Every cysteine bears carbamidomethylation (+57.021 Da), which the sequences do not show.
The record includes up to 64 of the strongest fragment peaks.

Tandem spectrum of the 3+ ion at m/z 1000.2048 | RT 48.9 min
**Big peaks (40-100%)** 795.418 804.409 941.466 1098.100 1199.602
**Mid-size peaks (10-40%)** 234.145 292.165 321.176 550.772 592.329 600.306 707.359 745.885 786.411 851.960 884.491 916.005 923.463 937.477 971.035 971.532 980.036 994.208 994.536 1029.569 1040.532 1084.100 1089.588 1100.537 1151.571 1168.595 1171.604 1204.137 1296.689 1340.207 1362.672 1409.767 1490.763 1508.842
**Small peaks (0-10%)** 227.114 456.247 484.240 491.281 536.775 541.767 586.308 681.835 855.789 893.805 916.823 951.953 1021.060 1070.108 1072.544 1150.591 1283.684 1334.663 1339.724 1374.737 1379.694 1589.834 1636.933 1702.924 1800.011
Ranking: {"SRKESYSVYVYKVLKQVHPDTGISSK": 0.99}
Modifications: none; Chemical formula: C135H216N36O41; Calculated monoisotopic mass: 2997.5924 Da; Explained intensity: 86%; Cleavages seen: 16 of 25; Measured neutral mass: 2997.593 Da
Fragment annotation: {"227.114": "b2-NH3", "234.145": "y2", "292.165": "internal YK", "321.176": "y3", "484.240": "internal PDTGI", "491.281": "y5", "541.767": "b9-H2O++", "550.772": "b9++", "592.329": "y6", "600.306": "b10++", "681.835": "b11++", "707.359": "y7", "745.885": "b12++", "795.418": "b13++", "804.409": "y8", "851.960": "b14++", "916.005": "b15++", "923.463": "y9-H2O", "937.477": "b8", "941.466": "y9", "971.035": "b16-H2O++", "971.532": "b16-NH3++", "980.036": "b16++", "994.208": "parent-H2O+++", "994.536": "parent-NH3+++", "1021.060": "b17-NH3++", "1029.569": "b17++", "1040.532": "y10", "1072.544": "a9", "1089.588": "b18-NH3++", "1098.100": "b18++", "1100.537": "b9", "1150.591": "y11-H2O", "1151.571": "y11-NH3", "1168.595": "y11", "1171.604": "a10", "1199.602": "b10", "1204.137": "b20++", "1296.689": "y12", "1339.724": "b23++", "1362.672": "b11", "1409.767": "y13", "1490.763": "b12", "1508.842": "y14", "1589.834": "b13", "1636.933": "y15", "1702.924": "b14", "1800.011": "y16"}

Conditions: The sample material stems from Homo sapiens. Proteomic study of a single rheumatoid arthritis patient with inadequate response to DMARDs, sampled before and after 4 months of IL6 receptor inhibition with tocilizumab. Five leukocyte populations (CD14, CD4, CD8, CD19, CD56) were isolated by positive enrichment and profiled, with three replicate runs per population and time point. The sample: clinical group: rheumatoid arthritis; material: CD14+ monocytes; method: LC-MS/MS Q Exactive. The digest was prepared with trypsin. The experiment used HCD for fragmentation.